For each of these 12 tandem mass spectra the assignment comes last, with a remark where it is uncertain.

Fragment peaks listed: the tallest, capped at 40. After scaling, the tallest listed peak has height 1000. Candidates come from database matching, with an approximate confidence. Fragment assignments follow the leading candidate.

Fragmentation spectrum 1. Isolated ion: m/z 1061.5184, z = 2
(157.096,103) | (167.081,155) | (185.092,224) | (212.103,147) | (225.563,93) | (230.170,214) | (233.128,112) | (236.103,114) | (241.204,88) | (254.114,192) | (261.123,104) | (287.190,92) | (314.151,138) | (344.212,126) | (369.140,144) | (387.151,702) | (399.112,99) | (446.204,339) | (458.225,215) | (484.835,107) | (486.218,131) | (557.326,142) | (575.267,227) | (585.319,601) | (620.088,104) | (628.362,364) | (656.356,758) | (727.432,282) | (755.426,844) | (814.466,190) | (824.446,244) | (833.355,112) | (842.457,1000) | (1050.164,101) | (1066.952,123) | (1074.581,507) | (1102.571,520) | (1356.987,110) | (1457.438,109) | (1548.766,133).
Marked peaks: 575.267: y6, 287.190: b1 +[TMT6plex]-G, 344.212: b2 +G, 585.319: b5 +PGS, 656.356: b6 +A, 755.426: b7 +V, 842.457: b8 +S, 1102.571: b10 +PY, 824.446: b8-18, 557.326: a5, 628.362: a6, 727.432: a7, 814.466: a8, 1074.581: a10, 157.096: int(SP-28), 167.081: int(SP-18), 185.092: int(SP), 212.103: int(NP), 233.128: int(PY-28), 261.123: int(PY), 387.151: int(PSSD), 446.204: int(PSFN), 486.218: int(PSSDV), 230.170: intact tag
Ranking:
1. [TMT6plex]-GGPGSAVSPYPSFNPSSDVA - good, 90%

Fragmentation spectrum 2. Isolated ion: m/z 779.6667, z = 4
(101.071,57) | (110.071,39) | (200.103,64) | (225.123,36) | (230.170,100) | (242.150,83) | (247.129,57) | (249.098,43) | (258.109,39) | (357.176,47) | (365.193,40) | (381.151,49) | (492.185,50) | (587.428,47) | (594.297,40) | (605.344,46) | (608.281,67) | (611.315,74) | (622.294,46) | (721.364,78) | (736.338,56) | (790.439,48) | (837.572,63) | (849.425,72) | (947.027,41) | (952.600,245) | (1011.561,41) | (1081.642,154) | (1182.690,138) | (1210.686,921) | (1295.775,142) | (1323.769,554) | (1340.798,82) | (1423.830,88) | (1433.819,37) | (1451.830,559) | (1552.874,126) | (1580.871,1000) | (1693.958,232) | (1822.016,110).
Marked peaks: 247.129: y2 +ID, 611.315: y5 +HVQ, 587.428: b1 +[TMT6plex]-K[TMT6plex], 837.572: b3 +LH, 952.600: b4 +D, 1081.642: b5 +E, 1210.686: b6 +E, 1323.769: b7 +I, 1451.830: b8 +Q, 1580.871: b9 +E, 1693.958: b10 +L, 1822.016: b11 +Q, 947.027: b12^2 +A, 357.176: y3-18, 721.364: y6-18, 1433.819: b8-18, 1182.690: a6, 1295.775: a7, 1423.830: a8, 1552.874: a9, 200.103: int(QA), 242.150: int(IQ), 258.109: int(QE), 365.193: int(QHV), 381.151: int(DQH), 101.071: imm(Q), 110.071: imm(H), 230.170: intact tag
Ranking:
1. [TMT6plex]-K[TMT6plex]LHDEEIQELQAQIQDQHVQID - firm, 99%

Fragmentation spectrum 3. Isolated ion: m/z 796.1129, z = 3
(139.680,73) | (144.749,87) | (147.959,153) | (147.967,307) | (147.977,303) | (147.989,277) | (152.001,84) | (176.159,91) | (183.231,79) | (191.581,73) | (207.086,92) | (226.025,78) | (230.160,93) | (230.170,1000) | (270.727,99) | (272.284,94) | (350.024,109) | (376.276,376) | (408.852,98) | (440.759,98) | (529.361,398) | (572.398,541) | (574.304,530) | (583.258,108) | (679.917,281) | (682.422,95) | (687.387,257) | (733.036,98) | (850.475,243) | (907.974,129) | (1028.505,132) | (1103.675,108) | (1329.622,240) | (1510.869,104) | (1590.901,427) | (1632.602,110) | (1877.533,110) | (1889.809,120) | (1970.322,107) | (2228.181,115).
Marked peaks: 376.276: y1 +K[TMT6plex], 572.398: y3 +PV, 529.361: y5^2 +K[TMT6plex]Q, 679.917: y7^2 +WD, 850.475: y10^2 +PED, 574.304: b3 +[TMT6plex]-SQE, 687.387: b4 +L, 1028.505: b7 +PED, 1329.622: b9 +WD, 907.974: b11^2 +K[TMT6plex]Q, 230.170: intact tag
Ranking:
1. [TMT6plex]-SQELPEDWDK[TMT6plex]QPVK[TMT6plex] - good, 90%

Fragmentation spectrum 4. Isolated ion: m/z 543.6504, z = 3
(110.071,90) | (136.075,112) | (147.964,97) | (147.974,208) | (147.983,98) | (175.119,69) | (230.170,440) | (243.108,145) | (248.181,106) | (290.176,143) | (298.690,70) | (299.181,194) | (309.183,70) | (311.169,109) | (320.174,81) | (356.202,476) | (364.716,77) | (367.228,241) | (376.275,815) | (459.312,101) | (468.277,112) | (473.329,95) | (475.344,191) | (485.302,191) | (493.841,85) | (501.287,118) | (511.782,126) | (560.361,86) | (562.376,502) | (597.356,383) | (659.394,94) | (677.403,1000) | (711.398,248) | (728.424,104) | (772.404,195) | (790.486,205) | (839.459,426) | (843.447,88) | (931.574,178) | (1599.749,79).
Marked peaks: none made
Ranking: not identified

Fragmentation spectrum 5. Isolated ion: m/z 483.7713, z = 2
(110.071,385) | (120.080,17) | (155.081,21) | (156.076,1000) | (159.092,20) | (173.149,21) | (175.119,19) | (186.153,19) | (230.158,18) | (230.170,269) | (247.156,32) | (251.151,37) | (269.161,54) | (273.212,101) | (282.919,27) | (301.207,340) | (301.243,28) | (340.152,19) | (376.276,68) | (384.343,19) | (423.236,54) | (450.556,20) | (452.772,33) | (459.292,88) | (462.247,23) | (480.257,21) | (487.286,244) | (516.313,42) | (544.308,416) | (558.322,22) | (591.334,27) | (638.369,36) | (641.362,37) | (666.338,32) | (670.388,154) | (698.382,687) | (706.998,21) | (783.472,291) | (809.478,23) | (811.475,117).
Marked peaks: 156.076: y1 +H, 269.161: y2 +L, 423.236: y4 +PG, 480.257: y5 +G, 666.338: y6 +W, 301.207: b1 +[TMT6plex]-A, 487.286: b2 +W, 544.308: b3 +G, 641.362: b4 +P, 698.382: b5 +G, 251.151: y2-18, 273.212: a1, 459.292: a2, 516.313: a3, 670.388: a5, 155.081: int(GP), 110.071: imm(H), 159.092: imm(W), 230.170: intact tag
Ranking:
1. [TMT6plex]-AWGPGLH - firm, 99%

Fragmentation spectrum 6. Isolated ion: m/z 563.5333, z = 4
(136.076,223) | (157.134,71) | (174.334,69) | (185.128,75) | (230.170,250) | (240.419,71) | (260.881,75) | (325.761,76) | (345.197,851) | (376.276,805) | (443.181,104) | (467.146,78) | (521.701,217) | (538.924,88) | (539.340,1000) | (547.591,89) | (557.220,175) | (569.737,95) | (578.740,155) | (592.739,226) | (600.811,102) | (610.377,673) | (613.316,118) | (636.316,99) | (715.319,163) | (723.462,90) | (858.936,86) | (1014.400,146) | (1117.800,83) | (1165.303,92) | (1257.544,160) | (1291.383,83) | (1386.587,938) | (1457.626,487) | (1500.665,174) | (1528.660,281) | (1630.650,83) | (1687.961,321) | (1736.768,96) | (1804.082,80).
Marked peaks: 376.276: y1 +K[TMT6plex], 539.340: y2 +Y, 610.377: y3 +A, 723.462: y4 +L, 600.811: y9^2, 345.197: b1 +[TMT6plex]-D, 613.316: b4 +PGN, 1386.587: b10, 1457.626: b11 +A, 1528.660: b12 +A, 1500.665: a12, 157.134: int(AL-28), 185.128: int(AL), 136.076: imm(Y), 230.170: intact tag
Ranking:
1. [TMT6plex]-DPGNFQYPAEAALAYK[TMT6plex], carrying a calcium ion in place of two protons (+37.947 Da) at an undetermined site - good, 90%

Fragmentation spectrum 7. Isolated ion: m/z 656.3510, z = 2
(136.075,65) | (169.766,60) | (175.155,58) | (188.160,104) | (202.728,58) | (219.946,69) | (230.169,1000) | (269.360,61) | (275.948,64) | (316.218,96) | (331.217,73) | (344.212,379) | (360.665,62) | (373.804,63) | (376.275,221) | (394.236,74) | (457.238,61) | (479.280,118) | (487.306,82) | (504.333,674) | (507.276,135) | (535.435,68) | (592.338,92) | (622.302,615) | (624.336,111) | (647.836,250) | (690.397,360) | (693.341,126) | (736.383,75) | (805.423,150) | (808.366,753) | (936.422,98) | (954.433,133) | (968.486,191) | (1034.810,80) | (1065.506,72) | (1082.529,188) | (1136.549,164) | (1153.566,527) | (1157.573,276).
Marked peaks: 376.275: y1 +K[TMT6plex], 504.333: y2 +Q, 690.397: y4 +AD, 805.423: y5 +D, 968.486: y6 +Y, 344.212: b1 +[TMT6plex]-N, 507.276: b2 +Y, 622.302: b3 +D, 693.341: b4 +A, 808.366: b5 +D, 936.422: b6 +Q, 487.306: y2-17, 316.218: a1, 479.280: a2, 647.836: parent-17^2, 136.075: imm(Y), 230.169: intact tag
Ranking:
1. [TMT6plex]-NYDADQK[TMT6plex] - firm, 99%

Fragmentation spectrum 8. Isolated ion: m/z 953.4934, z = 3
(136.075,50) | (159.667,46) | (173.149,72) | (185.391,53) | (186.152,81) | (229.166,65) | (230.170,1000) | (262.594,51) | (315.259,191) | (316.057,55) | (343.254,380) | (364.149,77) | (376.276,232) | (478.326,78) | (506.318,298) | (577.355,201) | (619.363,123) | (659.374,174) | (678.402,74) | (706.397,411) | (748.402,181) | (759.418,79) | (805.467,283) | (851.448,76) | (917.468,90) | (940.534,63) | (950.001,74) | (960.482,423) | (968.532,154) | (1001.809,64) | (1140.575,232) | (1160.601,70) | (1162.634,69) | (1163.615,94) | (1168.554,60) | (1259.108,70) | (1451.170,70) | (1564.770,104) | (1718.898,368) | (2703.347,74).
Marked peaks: 376.276: y1 +K[TMT6plex], 619.363: y3 +NE, 748.402: y4 +E, 960.482: y6 +PD, 659.374: y7^2 +K[TMT6plex], 1718.898: y11, 917.468: y12^2 +N[Deamidated], 343.254: b1 +[TMT6plex]-L, 506.318: b2 +Y, 577.355: b3 +A, 706.397: b4 +E, 805.467: b5 +V, 968.532: b6 +Y, 1140.575: b8 +GN[Deamidated], 950.001: b13^2, 315.259: a1, 478.326: a2, 678.402: a4, 940.534: a6, 364.149: int(YAE), 136.075: imm(Y), 230.170: intact tag
Ranking:
1. [TMT6plex]-LYAEVYGN[Deamidated]GQSEK[TMT6plex]PDENEK[TMT6plex] - firm, 98%

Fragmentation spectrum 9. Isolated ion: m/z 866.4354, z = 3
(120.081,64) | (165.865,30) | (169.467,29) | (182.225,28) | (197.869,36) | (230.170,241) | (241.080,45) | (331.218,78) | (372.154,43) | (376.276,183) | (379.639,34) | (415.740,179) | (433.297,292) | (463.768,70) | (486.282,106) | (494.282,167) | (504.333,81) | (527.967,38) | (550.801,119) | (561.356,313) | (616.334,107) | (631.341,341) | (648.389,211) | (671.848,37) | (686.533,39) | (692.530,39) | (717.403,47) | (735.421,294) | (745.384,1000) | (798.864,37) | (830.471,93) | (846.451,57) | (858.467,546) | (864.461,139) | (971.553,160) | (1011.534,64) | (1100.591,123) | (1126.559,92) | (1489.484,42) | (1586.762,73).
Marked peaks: 376.276: y1 +K[TMT6plex], 433.297: y2 +G, 504.333: y3 +A, 561.356: y4 +G, 648.389: y5 +S, 735.421: y6 +S, 864.461: y7 +E, 1011.534: y8 +F, 1126.559: y9 +D, 331.218: b1 +[TMT6plex]-T, 494.282: b2 +Y, 631.341: b3 +H, 745.384: b4 +N, 858.467: b5 +L, 971.553: b6 +L, 486.282: b6^2, 1100.591: b7 +E, 550.801: b7^2, 671.848: b10^2 +GGQ, 1586.762: b12 +ED, 717.403: y6-18, 846.451: y7-18, 830.471: a5, 372.154: int(EGGQ), 120.081: imm(F), 230.170: intact tag
Ranking:
1. [TMT6plex]-TYHNLLEGGQEDFESSGAGK[TMT6plex] - firm, 99%

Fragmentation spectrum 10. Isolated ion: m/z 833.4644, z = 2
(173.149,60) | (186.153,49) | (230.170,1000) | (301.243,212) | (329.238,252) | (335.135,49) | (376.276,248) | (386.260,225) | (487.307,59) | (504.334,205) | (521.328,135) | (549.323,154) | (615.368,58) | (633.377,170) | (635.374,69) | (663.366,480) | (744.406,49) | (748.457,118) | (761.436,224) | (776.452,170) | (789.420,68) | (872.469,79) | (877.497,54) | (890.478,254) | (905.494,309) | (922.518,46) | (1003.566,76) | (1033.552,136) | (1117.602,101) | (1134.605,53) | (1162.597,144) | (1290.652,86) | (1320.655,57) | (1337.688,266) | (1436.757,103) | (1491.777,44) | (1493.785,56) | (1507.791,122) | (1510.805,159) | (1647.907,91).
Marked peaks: 376.276: y1 +K[TMT6plex], 504.334: y2 +Q, 633.377: y3 +E, 761.436: y4 +Q, 890.478: y5 +E, 1003.566: y6 +I, 1117.602: y7 +N, 1337.688: y9 +GY, 329.238: b1 +[TMT6plex]-V, 386.260: b2 +G, 549.323: b3 +Y, 663.366: b4 +N, 776.452: b5 +I, 905.494: b6 +E, 1033.552: b7 +Q, 1162.597: b8 +E, 1290.652: b9 +Q, 487.307: y2-17, 615.368: y3-18, 744.406: y4-17, 872.469: y5-18, 1320.655: y9-17, 301.243: a1, 521.328: a3, 635.374: a4, 748.457: a5, 877.497: a6, 1134.605: a8, 335.135: int(GYN), 230.170: intact tag
Ranking:
1. [TMT6plex]-VGYNIEQEQK[TMT6plex] - firm, 99%

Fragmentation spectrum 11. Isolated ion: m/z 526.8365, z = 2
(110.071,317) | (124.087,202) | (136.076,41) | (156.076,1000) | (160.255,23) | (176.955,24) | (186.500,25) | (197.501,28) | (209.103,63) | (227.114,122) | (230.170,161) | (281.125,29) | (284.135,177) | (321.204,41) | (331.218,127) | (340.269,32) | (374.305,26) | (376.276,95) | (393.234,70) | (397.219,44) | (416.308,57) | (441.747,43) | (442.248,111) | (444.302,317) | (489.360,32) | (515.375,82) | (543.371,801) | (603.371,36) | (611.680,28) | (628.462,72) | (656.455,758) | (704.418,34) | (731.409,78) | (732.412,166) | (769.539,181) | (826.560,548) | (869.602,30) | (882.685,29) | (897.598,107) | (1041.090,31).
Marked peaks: 156.076: y1 +H, 227.114: y2 +A, 284.135: y3 +G, 397.219: y4 +L, 331.218: b1 +[TMT6plex]-T, 444.302: b2 +L, 543.371: b3 +V, 656.455: b4 +L, 769.539: b5 +L, 826.560: b6 +G, 897.598: b7 +A, 209.103: y2-18, 416.308: a2, 515.375: a3, 628.462: a4, 869.602: a7, 110.071: imm(H), 230.170: intact tag
Ranking:
1. [TMT6plex]-TLVLLGAH - firm, 99%

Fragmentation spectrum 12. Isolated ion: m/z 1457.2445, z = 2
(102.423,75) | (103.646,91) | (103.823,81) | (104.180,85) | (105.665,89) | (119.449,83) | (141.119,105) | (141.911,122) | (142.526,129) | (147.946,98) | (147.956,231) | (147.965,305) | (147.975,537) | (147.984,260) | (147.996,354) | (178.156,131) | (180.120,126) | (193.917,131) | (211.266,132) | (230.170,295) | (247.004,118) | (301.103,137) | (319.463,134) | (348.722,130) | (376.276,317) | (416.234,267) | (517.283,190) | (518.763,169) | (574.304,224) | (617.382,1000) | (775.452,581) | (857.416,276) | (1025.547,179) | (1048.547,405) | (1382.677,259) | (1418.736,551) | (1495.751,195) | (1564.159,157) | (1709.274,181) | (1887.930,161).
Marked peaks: 376.276: y1 +K[TMT6plex], 617.382: y4 +P[Oxidation]GA, 775.452: y6 +GT, 1048.547: y9 +GTD, 1418.736: y13, 416.234: b2 +[TMT6plex]-GE, 517.283: b3 +T, 574.304: b4 +G, 857.416: b7 +P[Oxidation]P[Oxidation]G, 1382.677: b13, 1495.751: b14 +L, 230.170: intact tag
Ranking:
1. [TMT6plex]-GETGP[Oxidation]P[Oxidation]GPVGSQGLP[Oxidation]GTVGTDGTP[Oxidation]GAK[TMT6plex] - speculative, 35%

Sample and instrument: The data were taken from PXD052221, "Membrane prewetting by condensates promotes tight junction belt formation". Source organism: Canis lupus familiaris. Proteolysis: trypsin. Acquisition instrument: Orbitrap Fusion Lumos.